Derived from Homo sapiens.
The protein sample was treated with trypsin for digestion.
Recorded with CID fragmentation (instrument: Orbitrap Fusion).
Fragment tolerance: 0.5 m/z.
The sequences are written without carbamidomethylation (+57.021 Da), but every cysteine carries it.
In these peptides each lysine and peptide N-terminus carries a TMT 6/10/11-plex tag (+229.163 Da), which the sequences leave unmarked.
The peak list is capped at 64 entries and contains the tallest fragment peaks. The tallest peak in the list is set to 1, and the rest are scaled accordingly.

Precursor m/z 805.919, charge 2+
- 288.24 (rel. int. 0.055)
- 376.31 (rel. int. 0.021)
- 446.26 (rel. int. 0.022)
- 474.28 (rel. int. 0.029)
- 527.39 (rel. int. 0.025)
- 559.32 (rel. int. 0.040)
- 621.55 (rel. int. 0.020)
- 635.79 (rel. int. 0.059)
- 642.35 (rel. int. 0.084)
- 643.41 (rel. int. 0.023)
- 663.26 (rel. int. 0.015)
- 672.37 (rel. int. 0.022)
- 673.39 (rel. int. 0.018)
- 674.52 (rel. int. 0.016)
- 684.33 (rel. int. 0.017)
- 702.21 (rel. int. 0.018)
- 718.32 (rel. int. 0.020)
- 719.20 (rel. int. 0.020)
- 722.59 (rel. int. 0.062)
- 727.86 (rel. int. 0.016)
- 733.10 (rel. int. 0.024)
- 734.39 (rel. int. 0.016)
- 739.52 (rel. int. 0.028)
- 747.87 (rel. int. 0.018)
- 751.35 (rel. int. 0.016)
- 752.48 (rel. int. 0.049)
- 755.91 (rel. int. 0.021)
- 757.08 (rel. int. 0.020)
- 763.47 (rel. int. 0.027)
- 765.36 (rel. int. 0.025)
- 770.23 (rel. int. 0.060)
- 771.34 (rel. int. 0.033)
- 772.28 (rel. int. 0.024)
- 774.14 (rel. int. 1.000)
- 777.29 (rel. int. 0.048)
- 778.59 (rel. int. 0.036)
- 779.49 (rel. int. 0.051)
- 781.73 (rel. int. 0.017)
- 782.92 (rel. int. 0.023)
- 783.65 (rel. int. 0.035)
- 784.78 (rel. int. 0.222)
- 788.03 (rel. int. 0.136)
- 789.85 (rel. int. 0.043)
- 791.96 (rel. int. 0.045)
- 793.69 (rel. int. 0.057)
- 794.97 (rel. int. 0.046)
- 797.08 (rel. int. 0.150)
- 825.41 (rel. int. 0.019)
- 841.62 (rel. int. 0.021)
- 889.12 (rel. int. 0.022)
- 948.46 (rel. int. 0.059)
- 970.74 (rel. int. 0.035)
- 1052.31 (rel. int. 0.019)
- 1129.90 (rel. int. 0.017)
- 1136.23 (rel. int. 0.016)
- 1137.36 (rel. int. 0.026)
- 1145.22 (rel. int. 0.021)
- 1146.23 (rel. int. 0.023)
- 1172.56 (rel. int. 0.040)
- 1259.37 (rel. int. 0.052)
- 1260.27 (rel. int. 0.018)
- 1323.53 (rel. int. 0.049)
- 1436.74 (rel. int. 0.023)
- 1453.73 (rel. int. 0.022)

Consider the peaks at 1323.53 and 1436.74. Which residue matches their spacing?
The gap amounts to 113.21; the matching residue is leucine or isoleucine (L/I) at residue mass 113.08.

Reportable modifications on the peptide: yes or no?
Yes, specifically oxidation on M8.

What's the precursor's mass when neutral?
The neutral mass is 1609.823 Da, from (m/z − 1.00728) × 2.

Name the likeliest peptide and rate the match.
#1 SEIYPELM[Oxidation]DLR: secure

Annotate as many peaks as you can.
288.24 -> y2 | 446.26 -> b2 | 559.32 -> b3 | 948.46 -> b6 | 1323.53 -> b9 | 1436.74 -> b10 | 797.08 -> parent-H2O++

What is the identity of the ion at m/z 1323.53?
You are looking at b9 at m/z 1323.53, which corresponds to the first 9 residues (SEIYPELMD), charge 1+.